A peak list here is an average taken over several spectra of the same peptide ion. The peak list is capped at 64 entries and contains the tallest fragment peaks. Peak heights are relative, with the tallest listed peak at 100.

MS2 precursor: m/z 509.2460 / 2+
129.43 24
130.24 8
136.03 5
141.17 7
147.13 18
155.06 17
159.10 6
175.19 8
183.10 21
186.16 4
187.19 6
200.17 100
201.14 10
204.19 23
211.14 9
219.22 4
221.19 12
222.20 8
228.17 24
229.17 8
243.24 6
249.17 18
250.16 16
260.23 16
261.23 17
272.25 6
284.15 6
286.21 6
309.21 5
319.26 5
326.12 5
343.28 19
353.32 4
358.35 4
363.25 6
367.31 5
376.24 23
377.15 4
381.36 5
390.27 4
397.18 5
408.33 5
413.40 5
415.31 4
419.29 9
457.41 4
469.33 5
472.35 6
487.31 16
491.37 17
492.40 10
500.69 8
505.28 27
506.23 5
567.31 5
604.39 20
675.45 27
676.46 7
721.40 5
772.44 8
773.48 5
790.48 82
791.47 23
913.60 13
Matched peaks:
147.13  y1 +K
204.19  y2 +G
319.26  y3 +D
376.24  y4 +G
505.28  y5 +E
604.39  y6 +V
675.45  y7 +A
790.48  y8 +D
228.17  b2 +NL
343.28  b3 +D
186.16  y2-H2O
187.19  y2-NH3
487.31  y5-H2O
772.44  y8-H2O
211.14  b2-NH3
326.12  b3-NH3
397.18  b4-NH3
200.17  a2
377.15  y4 M+1
506.23  y5 M+1
676.46  y7 M+1
791.47  y8 M+1
Potential peptides:
1) NLDAVEGDGK | 99%
Chemical formula: C41H68N12O18 | Explained intensity: 56% | Order taken from the database: N1-L2

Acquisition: Species of origin: Zea mays. Fragmentation by HCD. MS2 resolution: low (0.5 m/z tolerance).